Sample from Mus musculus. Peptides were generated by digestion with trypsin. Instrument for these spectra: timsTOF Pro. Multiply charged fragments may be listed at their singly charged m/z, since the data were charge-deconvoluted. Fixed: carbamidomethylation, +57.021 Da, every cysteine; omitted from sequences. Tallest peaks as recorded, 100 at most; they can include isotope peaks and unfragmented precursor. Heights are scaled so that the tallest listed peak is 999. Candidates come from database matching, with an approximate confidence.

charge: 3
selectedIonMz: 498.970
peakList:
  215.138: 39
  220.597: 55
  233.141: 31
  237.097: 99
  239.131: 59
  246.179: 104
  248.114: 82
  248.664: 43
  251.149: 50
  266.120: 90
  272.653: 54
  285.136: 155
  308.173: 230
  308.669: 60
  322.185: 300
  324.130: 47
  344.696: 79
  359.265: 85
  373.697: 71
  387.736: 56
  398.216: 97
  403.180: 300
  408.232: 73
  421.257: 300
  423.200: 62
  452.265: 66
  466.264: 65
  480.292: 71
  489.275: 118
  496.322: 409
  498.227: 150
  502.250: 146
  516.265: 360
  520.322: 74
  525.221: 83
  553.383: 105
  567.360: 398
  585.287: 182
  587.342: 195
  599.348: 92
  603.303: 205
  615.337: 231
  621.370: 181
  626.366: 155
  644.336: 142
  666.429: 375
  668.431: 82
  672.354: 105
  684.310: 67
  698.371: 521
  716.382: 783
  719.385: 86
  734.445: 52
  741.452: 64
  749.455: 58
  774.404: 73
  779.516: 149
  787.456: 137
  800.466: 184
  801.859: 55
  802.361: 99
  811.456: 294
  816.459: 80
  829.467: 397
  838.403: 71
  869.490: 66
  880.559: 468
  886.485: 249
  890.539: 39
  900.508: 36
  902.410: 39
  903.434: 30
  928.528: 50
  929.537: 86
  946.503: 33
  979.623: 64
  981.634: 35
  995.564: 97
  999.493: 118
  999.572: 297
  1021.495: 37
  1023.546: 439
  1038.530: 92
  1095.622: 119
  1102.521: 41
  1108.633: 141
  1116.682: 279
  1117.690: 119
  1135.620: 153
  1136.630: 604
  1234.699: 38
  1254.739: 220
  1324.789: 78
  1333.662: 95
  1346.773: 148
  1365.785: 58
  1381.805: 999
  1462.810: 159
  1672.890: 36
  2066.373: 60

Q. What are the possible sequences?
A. LGAHHVTLVAHLVK
Conf.: confident, 99%

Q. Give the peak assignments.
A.
- y13, 1381.805
- b7, 716.382
- b11, 1136.630
- b7-18, 698.371
- y8, 880.559
- y4, 496.322
- y5, 567.360
- b8, 829.467
- y6, 666.429
- b5, 516.265
- int(LVAH), 421.257
- int(GAHH), 403.180
- int(AHL), 322.185
- b10, 999.572
- b8-18, 811.456
- y10, 1116.682
- b6, 615.337
- b6^2, 308.173
- a6, 587.342
- y7, 779.516
- a11, 1108.633
- y10 13C, 1117.690
- y2, 246.179
- y3, 359.265
- y12, 1324.789
- y9, 979.623
- int(HL), 251.149
- b9, 928.528
- y4^2, 248.664
- int(TL), 215.138